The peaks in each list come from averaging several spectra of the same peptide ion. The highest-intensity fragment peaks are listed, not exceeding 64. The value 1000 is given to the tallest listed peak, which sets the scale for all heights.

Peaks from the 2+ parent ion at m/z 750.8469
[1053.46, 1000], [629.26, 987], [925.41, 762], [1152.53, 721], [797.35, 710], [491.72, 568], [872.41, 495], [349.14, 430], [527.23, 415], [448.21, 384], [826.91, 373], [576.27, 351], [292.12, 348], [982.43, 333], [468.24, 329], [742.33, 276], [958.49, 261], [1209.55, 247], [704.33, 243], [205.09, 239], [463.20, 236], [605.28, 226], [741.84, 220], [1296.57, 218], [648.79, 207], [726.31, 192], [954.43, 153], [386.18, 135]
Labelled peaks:
  205.09 y1
  292.12 y2
  349.14 y3
  448.21 y4
  576.27 y6
  704.33 y7
  872.41 y9
  386.18 b3
  629.26 b5
  726.31 b6
  797.35 b7
  925.41 b8
  463.20 b8(2+)
  982.43 b9
  491.72 b9(2+)
  1053.46 b10
  527.23 b10(2+)
  1152.53 b11
  1209.55 b12
  605.28 b12(2+)
  1296.57 b13
  648.79 b13(2+)
  954.43 a9
  741.84 precursor-H2O(2+)
  742.33 precursor-NH3(2+)
Hits:
* THFENPAQGAVGSW, almost certain
PTMs: none
Cleavages seen: 10 of 13

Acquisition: Species: Zea mays. Fragmentation type: CID.